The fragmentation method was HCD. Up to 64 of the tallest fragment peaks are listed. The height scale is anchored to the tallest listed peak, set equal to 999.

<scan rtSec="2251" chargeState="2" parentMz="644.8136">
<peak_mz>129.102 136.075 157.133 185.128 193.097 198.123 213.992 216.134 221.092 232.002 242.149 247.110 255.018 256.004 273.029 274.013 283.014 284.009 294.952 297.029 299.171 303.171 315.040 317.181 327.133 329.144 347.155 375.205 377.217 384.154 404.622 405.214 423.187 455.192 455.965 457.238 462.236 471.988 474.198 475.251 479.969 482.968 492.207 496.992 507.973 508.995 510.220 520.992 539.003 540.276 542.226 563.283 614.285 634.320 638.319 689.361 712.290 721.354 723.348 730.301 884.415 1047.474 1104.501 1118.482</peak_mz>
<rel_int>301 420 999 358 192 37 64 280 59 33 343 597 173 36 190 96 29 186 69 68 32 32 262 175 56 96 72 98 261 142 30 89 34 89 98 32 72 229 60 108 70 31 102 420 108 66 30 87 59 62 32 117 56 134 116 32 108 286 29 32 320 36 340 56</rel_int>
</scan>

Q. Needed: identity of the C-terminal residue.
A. That is methionine (M).

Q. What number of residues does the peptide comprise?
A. Residues: 12.

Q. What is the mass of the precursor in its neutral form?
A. Subtract 1.00728 from the m/z and multiply the result by 2: 1287.613 Da.

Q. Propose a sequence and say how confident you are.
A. AIGYYSATSKPM
How sure: confident, 99%

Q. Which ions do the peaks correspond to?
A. y2 +PM at 247.110, y3 +K at 375.205, y4 +S at 462.236, y5 +T at 563.283, y6 +A at 634.320, y7 +S at 721.354, y8 +Y at 884.415, y9 +Y at 1047.474, y10 +G at 1104.501, b2 +AI at 185.128, b3 +G at 242.149, b4 +Y at 405.214, a2 at 157.133, a4 at 377.217, int. GY-CO at 193.097, int. SK-H2O at 198.123, int. SK at 216.134, int. GY at 221.092, int. TSK-H2O at 299.171, int. TSK at 317.181, int. YY at 327.133, int. SATS at 347.155, int. GYY at 384.154, int. YSAT at 423.187, imm Y at 136.075

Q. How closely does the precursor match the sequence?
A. The calculated m/z equals 644.8157; accordingly, the error equals -3.3 ppm.

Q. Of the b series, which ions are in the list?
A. b2, b3 and b4.